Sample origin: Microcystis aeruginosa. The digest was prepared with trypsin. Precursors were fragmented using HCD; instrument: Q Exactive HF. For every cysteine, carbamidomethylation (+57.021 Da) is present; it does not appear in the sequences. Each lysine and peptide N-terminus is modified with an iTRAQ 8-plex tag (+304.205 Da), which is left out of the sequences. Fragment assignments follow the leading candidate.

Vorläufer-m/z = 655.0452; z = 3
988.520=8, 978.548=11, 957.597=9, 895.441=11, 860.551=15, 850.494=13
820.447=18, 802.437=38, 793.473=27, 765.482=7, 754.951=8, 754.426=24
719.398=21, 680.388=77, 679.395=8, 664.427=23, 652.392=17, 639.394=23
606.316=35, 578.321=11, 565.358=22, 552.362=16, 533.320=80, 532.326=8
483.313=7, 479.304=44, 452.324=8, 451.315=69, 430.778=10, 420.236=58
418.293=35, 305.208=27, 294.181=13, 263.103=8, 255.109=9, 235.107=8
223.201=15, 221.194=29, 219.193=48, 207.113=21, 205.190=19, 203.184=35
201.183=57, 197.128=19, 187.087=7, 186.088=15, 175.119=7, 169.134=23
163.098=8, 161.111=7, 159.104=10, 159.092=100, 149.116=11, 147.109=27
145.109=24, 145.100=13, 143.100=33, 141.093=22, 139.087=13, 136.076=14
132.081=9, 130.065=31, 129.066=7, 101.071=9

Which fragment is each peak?
  159.092 W immonium
  451.315 y1
  420.236 b1
  479.304 y6++
  802.437 b4-H2O
  606.316 b2
  305.208 cleaved tag
  664.427 y3
  565.358 y2
  719.398 b3
  820.447 b4
  860.551 y5
  294.181 internal PPV
  578.321 a2
  430.778 y5++
  957.597 y6
  988.520 b5-H2O

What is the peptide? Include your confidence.
DWITWPPVVNK
Conf.: very strong

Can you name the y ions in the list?
y1, y2, y3, y5 and y6.

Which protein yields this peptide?
Rieske domain-containing protein (MAE_28090, B0JJI9), residues 79 to 89.

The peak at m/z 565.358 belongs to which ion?
For m/z 565.358, the assignment is y2: the last 2 residues (NK), charge 1+.